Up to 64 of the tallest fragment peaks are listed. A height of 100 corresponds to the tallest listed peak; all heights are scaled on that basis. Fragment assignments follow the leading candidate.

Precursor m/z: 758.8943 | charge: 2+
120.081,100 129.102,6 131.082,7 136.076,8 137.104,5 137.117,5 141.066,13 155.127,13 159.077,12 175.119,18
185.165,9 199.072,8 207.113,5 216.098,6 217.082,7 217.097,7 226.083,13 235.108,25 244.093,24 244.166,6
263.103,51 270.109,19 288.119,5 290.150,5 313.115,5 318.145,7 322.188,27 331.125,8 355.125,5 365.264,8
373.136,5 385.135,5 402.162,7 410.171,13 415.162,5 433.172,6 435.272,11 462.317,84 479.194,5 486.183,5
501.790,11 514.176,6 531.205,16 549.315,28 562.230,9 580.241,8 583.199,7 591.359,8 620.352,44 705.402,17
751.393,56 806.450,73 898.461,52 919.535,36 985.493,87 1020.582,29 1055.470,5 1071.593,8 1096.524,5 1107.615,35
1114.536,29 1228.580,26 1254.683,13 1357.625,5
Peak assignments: 155.127 (y1+ +K(+8)), 365.264 (y3+ +PL), 462.317 (y4+ +P), 591.359 (y5+ +E), 705.402 (y6+ +N), 806.450 (y7+ +T), 919.535 (y8+ +I), 1020.582 (y9+ +T), 1107.615 (y10+ +S), 1254.683 (y11+ +F), 263.103 (b2+ +FD), 410.171 (b3+ +F), 1055.470 (b9+), 137.117 (y1-H2O+), 501.790 (y9-H2O++), 479.194 (b4-H2O+), 580.241 (b5-H2O+), 235.108 (a2+), 216.098 (int(TN)), 226.083 (int(NE-H2O)), 244.093 (int(NE)), 120.081 (imm F)
Proposed sequence: FDFSTITNEPPLK(+8)
Estimated probability: 0.99
Calculated mass: 1515.7701 Da | Precursor mass error: +2.6 ppm | Bonds covered: 10 of 12 | From protein: Inositol-3-phosphate synthase (Inos, O97477) | Precursor neutral mass: 1515.774 Da

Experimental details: The sample material stems from Drosophila melanogaster. Experimental condition: strain: S2R+; material: cells; silac mix: Hakai knockdown (heavy) vs lacZ control knockdown (light), forward. Proteins were cut into peptides with trypsin. Fragment spectra were generated by HCD and measured on Q Exactive Plus.